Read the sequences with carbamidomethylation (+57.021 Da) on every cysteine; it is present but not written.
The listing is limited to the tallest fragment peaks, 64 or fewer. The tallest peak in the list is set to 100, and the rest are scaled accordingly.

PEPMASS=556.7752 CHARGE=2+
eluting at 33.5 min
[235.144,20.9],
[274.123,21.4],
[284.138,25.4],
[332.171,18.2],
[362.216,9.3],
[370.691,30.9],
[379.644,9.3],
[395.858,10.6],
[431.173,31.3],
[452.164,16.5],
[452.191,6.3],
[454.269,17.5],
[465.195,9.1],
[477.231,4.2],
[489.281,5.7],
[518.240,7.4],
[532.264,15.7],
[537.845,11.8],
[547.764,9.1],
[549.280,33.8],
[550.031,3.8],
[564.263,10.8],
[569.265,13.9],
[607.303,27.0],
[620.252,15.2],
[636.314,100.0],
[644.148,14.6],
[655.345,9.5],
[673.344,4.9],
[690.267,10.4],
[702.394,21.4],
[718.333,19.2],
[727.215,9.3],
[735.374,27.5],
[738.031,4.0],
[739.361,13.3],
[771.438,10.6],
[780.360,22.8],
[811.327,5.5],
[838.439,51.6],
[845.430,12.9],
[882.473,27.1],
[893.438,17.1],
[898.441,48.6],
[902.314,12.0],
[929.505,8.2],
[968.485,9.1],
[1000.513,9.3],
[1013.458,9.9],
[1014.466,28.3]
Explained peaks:
m/z 549.280: y4
m/z 636.314: y5
m/z 735.374: y6
m/z 898.441: y7
m/z 1013.458: y8
m/z 477.231: b4
m/z 564.263: b5
m/z 547.764: precursor-H2O++
m/z 465.195: internal DYVS
Proposed sequence: VDYVSWTSR, 99%
Mods: none | Mass error: +5.4 ppm | Cleavages seen: 5 of 8 | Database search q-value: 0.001 | Species: Chlamydomonas reinhardtii | Measured neutral mass: 1111.536 Da

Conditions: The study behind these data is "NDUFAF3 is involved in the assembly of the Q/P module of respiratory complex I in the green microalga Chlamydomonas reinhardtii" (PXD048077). The sample analysed here came from Chlamydomonas reinhardtii. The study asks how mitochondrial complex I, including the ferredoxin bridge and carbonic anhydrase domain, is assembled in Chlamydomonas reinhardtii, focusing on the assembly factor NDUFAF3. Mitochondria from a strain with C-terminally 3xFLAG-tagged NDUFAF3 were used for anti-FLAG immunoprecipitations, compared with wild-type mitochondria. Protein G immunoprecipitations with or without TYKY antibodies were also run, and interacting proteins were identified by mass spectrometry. The sample: material: purified mitochondria; extract: immunoprecipitation eluate. Enzyme used for proteolysis: trypsin. The data come from Q Exactive.